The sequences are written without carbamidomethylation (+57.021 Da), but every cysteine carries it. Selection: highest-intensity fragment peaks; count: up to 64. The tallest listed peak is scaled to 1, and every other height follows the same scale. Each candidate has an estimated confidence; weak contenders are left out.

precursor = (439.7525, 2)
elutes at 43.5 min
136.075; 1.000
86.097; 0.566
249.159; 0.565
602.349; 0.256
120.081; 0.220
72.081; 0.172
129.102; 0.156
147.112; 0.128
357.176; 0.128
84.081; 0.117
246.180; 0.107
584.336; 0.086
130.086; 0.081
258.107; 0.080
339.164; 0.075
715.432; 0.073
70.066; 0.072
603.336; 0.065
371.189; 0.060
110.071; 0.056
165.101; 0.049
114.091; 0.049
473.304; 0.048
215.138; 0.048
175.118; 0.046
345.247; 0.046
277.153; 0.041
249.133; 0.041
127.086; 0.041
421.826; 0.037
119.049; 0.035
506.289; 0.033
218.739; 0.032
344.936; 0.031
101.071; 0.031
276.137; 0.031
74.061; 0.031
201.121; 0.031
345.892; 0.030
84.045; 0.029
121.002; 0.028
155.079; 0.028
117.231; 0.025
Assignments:
immonium V: 72.081
immonium E-H2O: 84.045
immonium K-NH3: 84.081
immonium L/I: 86.097
immonium Q: 101.071
y1-H2O: 129.102
y1-NH3: 130.086
immonium Y: 136.075
y1: 147.112
y2: 246.180
a2: 249.159
EQ internal: 258.107
b2: 277.153
EQV-H2O internal: 339.164
y3: 345.247
EQV internal: 357.176
IEQ internal: 371.189
y4: 473.304
y5-H2O: 584.336
y5: 602.349
y6: 715.432
Suggested sequence: YIEQVVK
Confidence in the match: secure
Chemical formula: C41H67N9O12; Calculated monoisotopic mass: 877.4909 Da; Precursor error: -0.5 ppm; Share of listed intensity explained: 78%; Bond coverage: 6 of 6; From protein: Aspartate ammonia-lyase (BATR1942_10070, A0ABM5LYH3); Position in protein: 245-251; Organism: Bacillus atrophaeus

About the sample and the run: This one is from Bacillus atrophaeus ATCC 9372. Experimental condition: strain: ATCC 9372; material: spores; extract: SDS-PAGE single band, trypsin digest. The peptides come from proteins digested with trypsin. Run on Q Exactive HF.